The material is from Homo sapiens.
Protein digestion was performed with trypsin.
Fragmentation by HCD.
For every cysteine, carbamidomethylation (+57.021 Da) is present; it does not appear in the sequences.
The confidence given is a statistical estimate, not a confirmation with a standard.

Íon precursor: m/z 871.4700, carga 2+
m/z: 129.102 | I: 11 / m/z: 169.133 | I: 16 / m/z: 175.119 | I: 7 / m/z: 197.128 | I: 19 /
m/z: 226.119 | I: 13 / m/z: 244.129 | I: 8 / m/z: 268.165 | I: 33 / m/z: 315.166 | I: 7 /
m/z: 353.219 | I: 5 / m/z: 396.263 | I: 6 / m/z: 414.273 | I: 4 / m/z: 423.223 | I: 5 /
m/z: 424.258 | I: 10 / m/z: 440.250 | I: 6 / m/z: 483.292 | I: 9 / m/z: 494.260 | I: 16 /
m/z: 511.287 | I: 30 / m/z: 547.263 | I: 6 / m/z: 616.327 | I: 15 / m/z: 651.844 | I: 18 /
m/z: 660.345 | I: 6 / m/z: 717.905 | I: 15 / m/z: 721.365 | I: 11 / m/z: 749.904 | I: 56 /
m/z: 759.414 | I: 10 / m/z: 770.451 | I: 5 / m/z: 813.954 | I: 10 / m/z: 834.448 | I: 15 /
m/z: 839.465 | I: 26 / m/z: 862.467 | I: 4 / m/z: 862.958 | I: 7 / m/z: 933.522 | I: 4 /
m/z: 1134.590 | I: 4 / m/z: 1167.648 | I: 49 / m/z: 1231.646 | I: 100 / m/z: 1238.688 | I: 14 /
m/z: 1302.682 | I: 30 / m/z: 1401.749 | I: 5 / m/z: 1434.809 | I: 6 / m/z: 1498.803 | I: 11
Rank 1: DKPVAPSNVLSM(ox)AQLR (0.99)
Modified residues: oxidation on M12 | Formula: C74H128N22O24S | Theoretical neutral mass: 1740.9193 Da | Explained intensity: 91% | Bonds covered: 10 of 15 | Protein: DNA-directed RNA polymerase III subunit RPC5 (POLR3E, Q9NVU0) | Precursor neutral mass: 1740.925 Da
Peak annotations: 169.133: internal PV-CO; 175.119: y1; 197.128: internal PV; 226.119: b2-H2O; 244.129: b2; 268.165: internal PVA; 396.263: internal KPVA; 423.223: b4-NH3; 440.250: b4; 483.292: a5; 494.260: b5-NH3; 511.287: b5; 616.327: y11²⁺; 651.844: y12²⁺; 717.905: y14-CH4SO²⁺; 721.365: y6; 749.904: y14²⁺; 770.451: y7-CH4SO; 813.954: y15²⁺; 834.448: y7; 839.465: precursor-CH4SO²⁺; 862.467: precursor-H2O²⁺; 862.958: precursor-NH3²⁺; 933.522: y8; 1134.590: y10; 1167.648: y11-CH4SO; 1231.646: y11; 1238.688: y12-CH4SO; 1302.682: y12; 1401.749: y13; 1434.809: y14-CH4SO; 1498.803: y14